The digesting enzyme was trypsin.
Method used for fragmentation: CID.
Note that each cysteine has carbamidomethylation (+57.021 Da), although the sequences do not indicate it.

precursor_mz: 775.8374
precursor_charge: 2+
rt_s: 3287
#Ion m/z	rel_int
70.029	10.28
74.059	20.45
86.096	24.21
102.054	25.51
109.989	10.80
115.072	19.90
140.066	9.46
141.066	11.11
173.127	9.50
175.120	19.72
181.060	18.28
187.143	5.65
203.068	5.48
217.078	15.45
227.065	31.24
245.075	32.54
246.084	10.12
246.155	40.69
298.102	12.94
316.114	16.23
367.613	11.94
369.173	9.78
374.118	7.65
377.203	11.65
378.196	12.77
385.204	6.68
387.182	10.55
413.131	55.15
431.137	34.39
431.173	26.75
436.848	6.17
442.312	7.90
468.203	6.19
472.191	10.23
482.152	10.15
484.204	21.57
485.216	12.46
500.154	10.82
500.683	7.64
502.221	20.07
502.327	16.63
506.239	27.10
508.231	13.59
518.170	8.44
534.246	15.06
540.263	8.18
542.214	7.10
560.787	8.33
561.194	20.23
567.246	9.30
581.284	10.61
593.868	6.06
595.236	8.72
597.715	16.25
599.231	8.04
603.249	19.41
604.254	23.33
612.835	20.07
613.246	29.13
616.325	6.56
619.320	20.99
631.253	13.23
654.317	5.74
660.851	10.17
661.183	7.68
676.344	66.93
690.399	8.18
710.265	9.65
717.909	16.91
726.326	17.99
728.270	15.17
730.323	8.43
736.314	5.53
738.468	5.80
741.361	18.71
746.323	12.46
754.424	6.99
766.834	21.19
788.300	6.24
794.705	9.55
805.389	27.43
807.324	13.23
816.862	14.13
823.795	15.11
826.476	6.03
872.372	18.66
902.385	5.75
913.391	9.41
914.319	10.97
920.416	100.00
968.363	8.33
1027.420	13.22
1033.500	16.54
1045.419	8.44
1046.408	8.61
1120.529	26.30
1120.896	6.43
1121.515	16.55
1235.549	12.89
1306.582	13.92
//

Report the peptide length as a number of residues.
14 residues.

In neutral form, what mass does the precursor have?
1549.660 Da, calculated as (m/z − 1.00728) × 2.

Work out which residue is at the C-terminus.
R = arginine.

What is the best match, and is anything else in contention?
EDADSIDEGLEMAR
Reliability: 0.99

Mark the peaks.
175.120 (y1 +R), 246.155 (y2 +A), 377.203 (y3 +M), 506.239 (y4 +E), 619.320 (y5 +L), 676.344 (y6 +G), 805.389 (y7 +E), 920.416 (y8 +D), 1033.500 (y9 +I), 1120.529 (y10 +S), 1235.549 (y11 +D), 1306.582 (y12 +A), 245.075 (b2 +ED), 316.114 (b3 +A), 431.137 (b4 +D), 518.170 (b5 +S), 631.253 (b6 +I), 1045.419 (b10), 227.065 (b2-H2O), 298.102 (b3-H2O), 413.131 (b4-H2O), 500.154 (b5-H2O), 613.246 (b6-H2O), 728.270 (b7-H2O), 914.319 (b9-H2O), 1027.420 (b10-H2O), 102.054 (a1), 217.078 (a2), 766.834 (parent-H2O 2+), 203.068 (internal DS), 431.173 (internal DSID), 86.096 (immonium L/I)